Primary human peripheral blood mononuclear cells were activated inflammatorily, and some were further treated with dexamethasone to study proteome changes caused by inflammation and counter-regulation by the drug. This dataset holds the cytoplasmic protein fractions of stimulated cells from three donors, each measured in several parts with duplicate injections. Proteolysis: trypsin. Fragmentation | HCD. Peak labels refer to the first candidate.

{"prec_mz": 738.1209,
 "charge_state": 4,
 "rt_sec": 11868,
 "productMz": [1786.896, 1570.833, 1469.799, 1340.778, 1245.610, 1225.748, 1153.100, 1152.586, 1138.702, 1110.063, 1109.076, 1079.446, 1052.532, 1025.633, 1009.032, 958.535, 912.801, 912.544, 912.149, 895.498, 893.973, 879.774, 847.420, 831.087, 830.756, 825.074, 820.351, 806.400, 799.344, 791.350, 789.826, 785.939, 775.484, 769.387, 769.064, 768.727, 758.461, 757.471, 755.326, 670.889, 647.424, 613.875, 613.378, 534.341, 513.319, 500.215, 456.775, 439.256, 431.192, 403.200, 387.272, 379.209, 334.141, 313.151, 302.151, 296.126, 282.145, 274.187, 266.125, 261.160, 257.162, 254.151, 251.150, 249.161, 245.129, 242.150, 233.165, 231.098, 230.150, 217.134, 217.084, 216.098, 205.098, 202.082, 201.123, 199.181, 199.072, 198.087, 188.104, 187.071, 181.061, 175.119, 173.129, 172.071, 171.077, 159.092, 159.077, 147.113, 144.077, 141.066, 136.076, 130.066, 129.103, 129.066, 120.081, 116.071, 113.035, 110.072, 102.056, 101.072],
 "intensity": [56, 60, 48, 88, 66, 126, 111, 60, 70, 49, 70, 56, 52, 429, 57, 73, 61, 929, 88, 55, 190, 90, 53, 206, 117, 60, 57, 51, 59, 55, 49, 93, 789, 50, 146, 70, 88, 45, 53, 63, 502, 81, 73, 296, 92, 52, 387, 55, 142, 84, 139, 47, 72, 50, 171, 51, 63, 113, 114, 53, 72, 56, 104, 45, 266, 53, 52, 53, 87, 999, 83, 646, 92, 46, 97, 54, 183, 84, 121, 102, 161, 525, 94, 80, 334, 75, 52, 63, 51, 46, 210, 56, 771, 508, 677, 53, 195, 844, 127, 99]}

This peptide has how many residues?
The peptide is 27 residues long.

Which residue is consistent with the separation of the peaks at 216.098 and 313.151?
The observed gap, 97.053, agrees with the residue mass of proline (P), 97.053.

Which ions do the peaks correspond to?
175.12 (y1) | 274.19 (y2) | 387.27 (y3) | 534.34 (y4) | 647.42 (y5) | 775.48 (y6) | 912.54 (y7) | 456.78 (y7^2) | 1025.63 (y8) | 513.32 (y8^2) | 1138.70 (y9) | 1225.75 (y10) | 613.38 (y10^2) | 1340.78 (y11) | 670.89 (y11^2) | 1469.80 (y12) | 1570.83 (y13) | 785.94 (y13^2) | 893.97 (y15^2) | 1109.08 (y20^2) | 1152.59 (y21^2) | 768.73 (y21^3) | 1245.61 (y23^2) | 830.76 (y23^3) | 879.77 (y24^3) | 216.10 (b2) | 313.15 (b3) | 257.16 (y2-17) | 758.46 (y6-17) | 895.50 (y7-17) | 198.09 (b2-18) | 199.07 (b2-17) | 296.13 (b3-17) | 500.22 (b5-17) | 188.10 (a2) | 159.08 (internal-GE-28) | 173.13 (internal-SI-28) | 187.07 (internal-GE) | 201.12 (internal-SI) | 202.08 (internal-SGG) | 205.10 (internal-FG) | 217.08 (internal-ES) | 217.13 (internal-PF-28) | 230.15 (internal-TK) | 231.10 (internal-ET) | 233.17 (internal-LF-28) | 242.15 (internal-QL) | 245.13 (internal-PF) | 251.15 (internal-LH) | 261.16 (internal-LF) | 266.13 (internal-HQ) | 302.15 (internal-PFG) | 334.14 (internal-FGE) | 379.21 (internal-LHQ) | 431.19 (internal-PFGE) | 101.07 (imm. Q) | 102.06 (imm. E) | 110.07 (imm. H) | 120.08 (imm. F) | 613.88 (y10^2+i) | 769.06 (y21^3+i) | 831.09 (y23^3+i)

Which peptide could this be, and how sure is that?
TNPFGESGGSTKSETEDSILHQLFIVR (prob. 99%)

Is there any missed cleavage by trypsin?
1, after K12.

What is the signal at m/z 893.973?
Identity of m/z 893.973: y15^2 - the last 15 residues (SETEDSILHQLFIVR), charge 2+.